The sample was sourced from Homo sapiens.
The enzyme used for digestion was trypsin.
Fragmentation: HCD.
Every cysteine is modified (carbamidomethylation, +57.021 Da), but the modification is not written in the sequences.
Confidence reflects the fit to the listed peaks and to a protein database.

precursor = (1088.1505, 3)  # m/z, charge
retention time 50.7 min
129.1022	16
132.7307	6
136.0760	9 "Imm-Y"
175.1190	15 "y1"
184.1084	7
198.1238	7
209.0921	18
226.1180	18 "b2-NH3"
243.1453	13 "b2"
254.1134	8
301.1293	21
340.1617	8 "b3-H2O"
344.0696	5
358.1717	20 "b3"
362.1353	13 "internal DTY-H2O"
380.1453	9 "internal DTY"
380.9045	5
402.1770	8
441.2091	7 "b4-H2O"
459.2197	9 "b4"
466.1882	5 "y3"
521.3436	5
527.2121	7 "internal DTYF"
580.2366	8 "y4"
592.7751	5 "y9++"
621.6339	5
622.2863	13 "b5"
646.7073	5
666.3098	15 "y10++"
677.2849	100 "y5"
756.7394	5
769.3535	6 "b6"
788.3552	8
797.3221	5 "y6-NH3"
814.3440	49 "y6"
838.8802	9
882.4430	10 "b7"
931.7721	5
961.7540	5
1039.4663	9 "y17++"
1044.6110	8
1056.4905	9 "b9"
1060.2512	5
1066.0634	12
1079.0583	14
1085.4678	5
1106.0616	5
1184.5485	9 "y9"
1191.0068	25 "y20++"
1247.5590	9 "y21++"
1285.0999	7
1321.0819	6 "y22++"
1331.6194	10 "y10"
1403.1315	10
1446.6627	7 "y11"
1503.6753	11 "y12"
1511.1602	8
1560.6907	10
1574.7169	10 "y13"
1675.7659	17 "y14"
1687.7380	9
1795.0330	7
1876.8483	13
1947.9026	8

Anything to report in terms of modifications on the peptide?
No, nothing to report.

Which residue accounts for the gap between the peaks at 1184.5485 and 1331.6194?
They sit 147.0709 apart, and that matches phenylalanine (F) (residue mass 147.0684).

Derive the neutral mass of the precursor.
A neutral mass of 3261.430 Da follows from (m/z − 1.00728) × 3.

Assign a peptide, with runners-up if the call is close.
NKDTYFLSSEECITAGDFQNKHPNMCR (very high, 99%)

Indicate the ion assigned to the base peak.
What appears at m/z 677.2849 is y5, namely the last 5 residues (PNMCR), charge 1+.

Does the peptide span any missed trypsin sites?
2, namely after K2 and K21.

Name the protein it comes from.
Nuclear protein localization protein 4 homolog (NPLOC4, Q8TAT6), residues 330 to 356.

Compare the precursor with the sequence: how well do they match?
The m/z calculates to 1088.1499, so the error is +0.6 ppm.